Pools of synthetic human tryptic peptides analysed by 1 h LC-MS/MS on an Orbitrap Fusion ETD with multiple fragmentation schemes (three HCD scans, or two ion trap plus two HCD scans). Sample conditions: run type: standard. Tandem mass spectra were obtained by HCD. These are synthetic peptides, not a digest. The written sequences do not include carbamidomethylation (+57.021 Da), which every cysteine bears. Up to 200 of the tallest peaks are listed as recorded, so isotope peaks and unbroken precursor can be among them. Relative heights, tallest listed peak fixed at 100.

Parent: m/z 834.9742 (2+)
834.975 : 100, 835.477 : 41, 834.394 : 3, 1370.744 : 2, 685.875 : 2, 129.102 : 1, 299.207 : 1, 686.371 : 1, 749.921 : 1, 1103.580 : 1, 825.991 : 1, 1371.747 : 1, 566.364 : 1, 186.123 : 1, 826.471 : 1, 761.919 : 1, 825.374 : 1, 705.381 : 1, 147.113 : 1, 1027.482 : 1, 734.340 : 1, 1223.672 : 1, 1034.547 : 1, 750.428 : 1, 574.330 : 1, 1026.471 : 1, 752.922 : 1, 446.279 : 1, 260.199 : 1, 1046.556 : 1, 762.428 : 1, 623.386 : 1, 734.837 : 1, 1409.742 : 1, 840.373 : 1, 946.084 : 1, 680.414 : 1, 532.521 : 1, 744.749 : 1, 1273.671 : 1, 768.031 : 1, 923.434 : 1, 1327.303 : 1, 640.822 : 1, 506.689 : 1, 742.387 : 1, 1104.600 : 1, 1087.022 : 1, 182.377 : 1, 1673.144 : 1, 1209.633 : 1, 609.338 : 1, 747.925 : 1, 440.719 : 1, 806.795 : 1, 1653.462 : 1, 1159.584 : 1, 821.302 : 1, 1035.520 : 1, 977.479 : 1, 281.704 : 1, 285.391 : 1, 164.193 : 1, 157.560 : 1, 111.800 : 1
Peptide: LGKPGLGGSSGLAGAWLK, probability 99%
Calculated mass: 1667.9359 Da | Precursor mass error: -1.2 ppm | Bond coverage: 10 of 17 | Observed mass: 1667.934 Da
Ion assignments:
- y1-H2O, 129.102
- y1, 147.113
- int. GK, 186.123
- y2, 260.199
- b3, 299.207
- y3, 446.279
- b6, 566.364
- y5, 574.330
- b7, 623.386
- b8, 680.414
- y15²⁺, 685.875
- y15²⁺ iso1, 686.371
- b16²⁺, 705.381
- y16²⁺, 749.921
- y16²⁺ iso1, 750.428
- b17-H2O²⁺, 752.922
- b17²⁺, 761.919
- parent-NH3²⁺, 826.471
- parent²⁺, 834.975
- parent²⁺ iso1, 835.477
- y11, 1046.556
- y12, 1103.580
- b15, 1223.672
- y14, 1273.671
- y15, 1370.744
- y15 iso1, 1371.747
- b16, 1409.742